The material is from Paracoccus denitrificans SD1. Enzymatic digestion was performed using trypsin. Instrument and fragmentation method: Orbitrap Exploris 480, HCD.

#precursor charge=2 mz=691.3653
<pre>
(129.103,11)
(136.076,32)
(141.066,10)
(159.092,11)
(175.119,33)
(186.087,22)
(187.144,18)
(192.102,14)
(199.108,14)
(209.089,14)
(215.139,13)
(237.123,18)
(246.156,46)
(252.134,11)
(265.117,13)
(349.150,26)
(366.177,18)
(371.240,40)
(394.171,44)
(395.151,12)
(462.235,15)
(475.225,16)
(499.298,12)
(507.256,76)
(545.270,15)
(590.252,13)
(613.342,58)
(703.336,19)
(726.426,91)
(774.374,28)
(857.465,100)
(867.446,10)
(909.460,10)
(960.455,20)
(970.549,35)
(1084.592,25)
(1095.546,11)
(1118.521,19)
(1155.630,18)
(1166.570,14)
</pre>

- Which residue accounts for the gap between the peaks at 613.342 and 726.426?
  The spacing of 113.084 matches leucine or isoleucine (L/I), whose residue mass is 113.084.

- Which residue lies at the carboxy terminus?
  R (arginine).

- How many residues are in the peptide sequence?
  A total of 12 residues.

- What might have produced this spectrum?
  EPANLMINQPVR (0.99)

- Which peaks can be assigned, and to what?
  175.119 y1, 186.087 int AN, 199.108 a2, 209.089 b2-H2O, 371.240 y3, 394.171 b4-H2O, 395.151 b4-NH3, 499.298 y4, 507.256 b5-H2O, 613.342 y5, 726.426 y6, 857.465 y7, 970.549 y8, 1084.592 y9, 1155.630 y10